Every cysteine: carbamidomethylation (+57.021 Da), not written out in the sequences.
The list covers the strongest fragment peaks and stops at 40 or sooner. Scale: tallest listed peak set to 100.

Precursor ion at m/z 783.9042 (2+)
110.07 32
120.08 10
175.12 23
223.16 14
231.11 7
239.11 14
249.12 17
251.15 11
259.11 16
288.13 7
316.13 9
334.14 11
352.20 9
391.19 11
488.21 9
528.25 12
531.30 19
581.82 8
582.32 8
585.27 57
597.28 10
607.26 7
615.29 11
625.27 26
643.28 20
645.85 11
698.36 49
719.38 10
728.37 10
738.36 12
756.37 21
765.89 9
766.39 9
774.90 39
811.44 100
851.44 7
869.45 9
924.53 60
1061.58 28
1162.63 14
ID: EFGATHIIIGHSER
Probability: 99%
Mods: none
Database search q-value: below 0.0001
From protein: Triosephosphate isomerase (tpiA, B6EPI8)
Protein's organism: Aliivibrio salmonicida
Fragment annotation:
y1	175.12
y3	391.19
y4	528.25
y5	585.27
y6	698.36
y7	811.44
y8	924.53
y9	1061.58
y9++	531.30
y10	1162.63
y10++	581.82
y12++	645.85
y13++	719.38
b3	334.14
b6	643.28
b7	756.37
b8	869.45
b2-H2O	259.11
b3-H2O	316.13
b5-H2O	488.21
b6-H2O	625.27
b7-H2O	738.36
b8-H2O	851.44
a2	249.12
a6	615.29
a7	728.37
parent-H2O++	774.90
int(HI-CO)	223.16
int(TH)	239.11
int(HI)	251.15
int(THI)	352.20
immonium H	110.07
immonium F	120.08
y10++ M+1	582.32

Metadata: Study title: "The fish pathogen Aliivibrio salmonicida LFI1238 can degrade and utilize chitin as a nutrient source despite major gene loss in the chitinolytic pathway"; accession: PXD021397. The origin of the sample is Aliivibrio salmonicida LFI1238. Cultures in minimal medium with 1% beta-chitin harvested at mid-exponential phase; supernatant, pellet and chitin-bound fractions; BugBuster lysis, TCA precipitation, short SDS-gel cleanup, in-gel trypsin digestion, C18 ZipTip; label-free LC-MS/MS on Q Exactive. Sample conditions: strain: LFI1238; medium: minimal medium with 1% beta-chitin as sole carbon source; time: mid-exponential phase. The sample was digested using trypsin. The instrument in this experiment was Q Exactive; ions were fragmented by HCD.